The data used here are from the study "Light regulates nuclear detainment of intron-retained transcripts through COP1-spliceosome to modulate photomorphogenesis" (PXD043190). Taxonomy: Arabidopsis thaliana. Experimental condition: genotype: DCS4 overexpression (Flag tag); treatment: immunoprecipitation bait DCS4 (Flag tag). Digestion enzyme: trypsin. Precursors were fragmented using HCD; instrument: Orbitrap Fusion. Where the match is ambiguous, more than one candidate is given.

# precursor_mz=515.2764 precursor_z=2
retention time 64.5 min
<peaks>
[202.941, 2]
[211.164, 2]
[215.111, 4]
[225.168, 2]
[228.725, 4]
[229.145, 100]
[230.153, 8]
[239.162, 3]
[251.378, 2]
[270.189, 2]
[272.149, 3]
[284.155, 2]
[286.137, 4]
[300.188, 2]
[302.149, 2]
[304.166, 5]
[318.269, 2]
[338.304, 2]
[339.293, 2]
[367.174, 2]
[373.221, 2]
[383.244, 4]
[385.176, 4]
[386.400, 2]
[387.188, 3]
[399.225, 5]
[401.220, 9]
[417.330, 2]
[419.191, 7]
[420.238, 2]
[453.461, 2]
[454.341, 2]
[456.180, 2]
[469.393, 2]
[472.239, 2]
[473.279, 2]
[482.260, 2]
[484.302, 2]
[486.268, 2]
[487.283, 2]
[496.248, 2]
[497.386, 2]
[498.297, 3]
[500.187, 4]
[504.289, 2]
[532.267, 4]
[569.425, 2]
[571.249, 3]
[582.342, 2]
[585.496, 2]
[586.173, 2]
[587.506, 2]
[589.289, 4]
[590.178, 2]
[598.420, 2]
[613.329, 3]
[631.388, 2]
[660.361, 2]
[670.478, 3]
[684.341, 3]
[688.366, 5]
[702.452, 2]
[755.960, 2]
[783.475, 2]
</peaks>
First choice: VEGLVDAVDI
Confidence in the match: very likely
PTMs: none
Calculated mass: 1028.5390 Da
Intensity explained: 8%
Backbone bonds with an ion: 5 of 9
Neutral mass: 1028.538 Da
Specificity: one end was not made by the enzyme
Order not shown by the fragments: V1-G3, V8-I10
Identified fragments:
<peaks>
[202.941, 2] (none)
[211.164, 2] (none)
[215.111, 4] (none)
[225.168, 2] (none)
[228.725, 4] (none)
[229.145, 100] (none)
[230.153, 8] (none)
[239.162, 3] (none)
[251.378, 2] (none)
[270.189, 2] (none)
[272.149, 3] (none)
[284.155, 2] (none)
[286.137, 4] (b3)
[300.188, 2] (none)
[302.149, 2] (none)
[304.166, 5] (none)
[318.269, 2] (none)
[338.304, 2] (none)
[339.293, 2] (none)
[367.174, 2] (none)
[373.221, 2] (none)
[383.244, 4] (none)
[385.176, 4] (none)
[386.400, 2] (none)
[387.188, 3] (none)
[399.225, 5] (b4)
[401.220, 9] (none)
[417.330, 2] (none)
[419.191, 7] (none)
[420.238, 2] (none)
[453.461, 2] (none)
[454.341, 2] (none)
[456.180, 2] (none)
[469.393, 2] (none)
[472.239, 2] (none)
[473.279, 2] (none)
[482.260, 2] (none)
[484.302, 2] (none)
[486.268, 2] (none)
[487.283, 2] (none)
[496.248, 2] (none)
[497.386, 2] (none)
[498.297, 3] (b5)
[500.187, 4] (none)
[504.289, 2] (none)
[532.267, 4] (y5)
[569.425, 2] (none)
[571.249, 3] (none)
[582.342, 2] (none)
[585.496, 2] (none)
[586.173, 2] (none)
[587.506, 2] (none)
[589.289, 4] (none)
[590.178, 2] (none)
[598.420, 2] (none)
[613.329, 3] (b6)
[631.388, 2] (none)
[660.361, 2] (none)
[670.478, 3] (none)
[684.341, 3] (b7)
[688.366, 5] (none)
[702.452, 2] (none)
[755.960, 2] (none)
[783.475, 2] (none)
</peaks>